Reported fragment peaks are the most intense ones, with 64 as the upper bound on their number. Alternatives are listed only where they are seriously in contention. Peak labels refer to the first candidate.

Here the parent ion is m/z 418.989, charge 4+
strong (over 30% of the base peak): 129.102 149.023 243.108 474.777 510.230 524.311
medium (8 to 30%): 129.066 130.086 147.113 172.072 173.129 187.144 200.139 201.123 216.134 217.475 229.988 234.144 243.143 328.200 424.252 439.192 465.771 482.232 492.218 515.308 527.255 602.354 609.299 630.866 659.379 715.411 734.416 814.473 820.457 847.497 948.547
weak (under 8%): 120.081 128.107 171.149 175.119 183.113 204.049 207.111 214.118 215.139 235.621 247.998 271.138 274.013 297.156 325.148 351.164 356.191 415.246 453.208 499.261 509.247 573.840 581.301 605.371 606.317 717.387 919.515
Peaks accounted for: 129.066: b2 | 129.102: y1-H2O | 130.086: y1-NH3 | 147.113: y1 | 172.072: internal GN | 173.129: internal VT-CO | 183.113: internal VT-H2O | 187.144: internal TI-CO | 201.123: internal VT | 214.118: internal GGV | 215.139: internal TI | 216.134: y2-H2O | 234.144: y2 | 243.108: b3 | 271.138: internal GGGV | 356.191: b4 | 415.246: y7-H2O++ | 424.252: y7++ | 453.208: b6-NH3 | 465.771: y8-H2O++ | 474.777: y8++ | 499.261: a7 | 509.247: b7-H2O | 510.230: b7-NH3 | 515.308: y9-H2O++ | 524.311: y9++ | 527.255: b7 | 573.840: y10++ | 602.354: y11++ | 605.371: y5 | 609.299: b8-NH3 | 630.866: y12++ | 659.379: y13++ | 717.387: y6-NH3 | 734.416: y6 | 847.497: y7 | 948.547: y8
Shortlist:
1. AGNLGGGVVTIERSKSK 0.99
PTMs: none; Molecular formula: C70H125N23O24; Matched intensity: 74%; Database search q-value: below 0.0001; Source protein: Large ribosomal subunit protein eL22 (Rpl22, P67984); Residues: 53-69; Order not shown by the fragments: A1-G2, R13-K15

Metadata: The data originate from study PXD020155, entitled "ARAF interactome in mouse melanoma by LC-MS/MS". Origin (species): Mus musculus. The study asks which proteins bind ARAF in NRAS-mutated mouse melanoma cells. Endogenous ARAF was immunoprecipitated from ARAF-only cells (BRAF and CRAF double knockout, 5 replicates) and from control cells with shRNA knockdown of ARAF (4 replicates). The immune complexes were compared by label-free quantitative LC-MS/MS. Sample conditions: strain: NRAS-mutated mouse melanoma cells; material: cultured melanoma cells; medium: HAM F-12 with 10% fetal bovine serum; extract: anti-ARAF immunoprecipitation, on-bead tryptic digest. Protease for the digest: trypsin. The instrument was Q Exactive HF-X, and the fragmentation method was HCD.